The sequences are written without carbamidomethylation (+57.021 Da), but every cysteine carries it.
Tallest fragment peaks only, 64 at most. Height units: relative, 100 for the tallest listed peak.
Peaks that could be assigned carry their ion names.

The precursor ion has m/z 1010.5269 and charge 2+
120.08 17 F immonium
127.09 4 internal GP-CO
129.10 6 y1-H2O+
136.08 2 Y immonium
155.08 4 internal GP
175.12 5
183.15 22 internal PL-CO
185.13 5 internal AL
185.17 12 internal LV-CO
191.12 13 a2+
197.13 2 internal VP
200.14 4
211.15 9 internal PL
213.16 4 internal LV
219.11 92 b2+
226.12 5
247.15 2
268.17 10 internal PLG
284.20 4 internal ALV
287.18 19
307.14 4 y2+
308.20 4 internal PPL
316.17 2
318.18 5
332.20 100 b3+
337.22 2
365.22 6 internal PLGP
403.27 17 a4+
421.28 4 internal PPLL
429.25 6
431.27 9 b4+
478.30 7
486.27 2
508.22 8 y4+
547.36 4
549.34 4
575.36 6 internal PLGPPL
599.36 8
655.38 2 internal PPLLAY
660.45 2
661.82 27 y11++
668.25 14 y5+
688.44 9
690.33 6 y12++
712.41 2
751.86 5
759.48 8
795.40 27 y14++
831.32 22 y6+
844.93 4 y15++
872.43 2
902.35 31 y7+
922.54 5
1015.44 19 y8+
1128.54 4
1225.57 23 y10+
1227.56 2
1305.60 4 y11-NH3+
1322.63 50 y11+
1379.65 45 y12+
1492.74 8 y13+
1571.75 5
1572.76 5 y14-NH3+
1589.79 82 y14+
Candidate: FALVPLGPPLLAYCSNCK
Probability: 99%
Modified residues: only the fixed ones | Intensity explained: 86% | Backbone bonds with an ion: 13 of 17 | Observed mass: 2019.039 Da | Residues whose order the peaks leave open: F1-A2, P9-L10, S15-N16, C17-K18

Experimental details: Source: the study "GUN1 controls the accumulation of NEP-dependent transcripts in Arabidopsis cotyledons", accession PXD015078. The specimen is from Arabidopsis thaliana. Recorded for this sample: strain: Col-0; genotype: wild type; material: seedlings (cotyledons); treatment: none (no lincomycin); time: 6 days after sowing; extract: soluble protein fraction. Proteins were subjected to digestion with trypsin. Acquisition instrument: Q Exactive.